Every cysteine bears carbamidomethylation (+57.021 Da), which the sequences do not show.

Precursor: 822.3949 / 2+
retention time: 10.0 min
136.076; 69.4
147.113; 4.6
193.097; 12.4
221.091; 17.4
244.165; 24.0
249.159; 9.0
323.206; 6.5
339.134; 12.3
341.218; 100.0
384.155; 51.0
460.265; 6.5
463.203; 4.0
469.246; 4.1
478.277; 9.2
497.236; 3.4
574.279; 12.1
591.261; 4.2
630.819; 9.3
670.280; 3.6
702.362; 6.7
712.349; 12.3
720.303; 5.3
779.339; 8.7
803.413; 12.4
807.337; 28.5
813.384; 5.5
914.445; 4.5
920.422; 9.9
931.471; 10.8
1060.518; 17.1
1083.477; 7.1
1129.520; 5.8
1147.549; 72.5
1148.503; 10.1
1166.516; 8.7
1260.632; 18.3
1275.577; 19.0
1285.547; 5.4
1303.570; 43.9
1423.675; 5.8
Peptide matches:
#1 GYYISEQTSHHPPK (confidence 99%)
Modifications: none
Molecular formula: C74H106N20O23
Mass error: +0.8 ppm
Matched intensity: 85%
Bond coverage: 11 of 13
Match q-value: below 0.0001
Neutral mass: 1642.775 Da
Residues whose order the peaks leave open: G1-Y2, S9-H10
Ions assigned:
136.076; 69.4 <Imm-Y>
147.113; 4.6 <y(1)>
193.097; 12.4 <a(2)>
221.091; 17.4 <b(2)>
244.165; 24.0 <y(2)>
249.159; 9.0 <unknown>
323.206; 6.5 <y(3)-H2O>
339.134; 12.3 <unknown>
341.218; 100.0 <y(3)>
384.155; 51.0 <b(3)>
460.265; 6.5 <y(4)-H2O>
463.203; 4.0 <TSHH internal>
469.246; 4.1 <a(4)>
478.277; 9.2 <y(4)>
497.236; 3.4 <b(4)>
574.279; 12.1 <y(10)(2+)>
591.261; 4.2 <unknown>
630.819; 9.3 <y(11)(2+)>
670.280; 3.6 <unknown>
702.362; 6.7 <y(6)>
712.349; 12.3 <y(12)(2+)>
720.303; 5.3 <unknown>
779.339; 8.7 <unknown>
803.413; 12.4 <y(7)>
807.337; 28.5 <unknown>
813.384; 5.5 <prec-H2O(2+)>
914.445; 4.5 <y(8)-NH3>
920.422; 9.9 <unknown>
931.471; 10.8 <y(8)>
1060.518; 17.1 <y(9)>
1083.477; 7.1 <unknown>
1129.520; 5.8 <unknown>
1147.549; 72.5 <y(10)>
1148.503; 10.1 <b(10)-H2O>
1166.516; 8.7 <b(10)>
1260.632; 18.3 <y(11)>
1275.577; 19.0 <a(11)>
1285.547; 5.4 <b(11)-H2O>
1303.570; 43.9 <b(11)>
1423.675; 5.8 <unknown>

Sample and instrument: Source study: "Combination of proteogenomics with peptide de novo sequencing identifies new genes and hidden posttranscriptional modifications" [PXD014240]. Sample origin: Sordaria macrospora. Experimental condition: strain: R19027 (wild type); genotype: wild type; genome: PRJNA391581; material: mycelium; time: 7 days; medium: BMM liquid medium; method: trypsin digestion, pH 8. Enzyme: trypsin.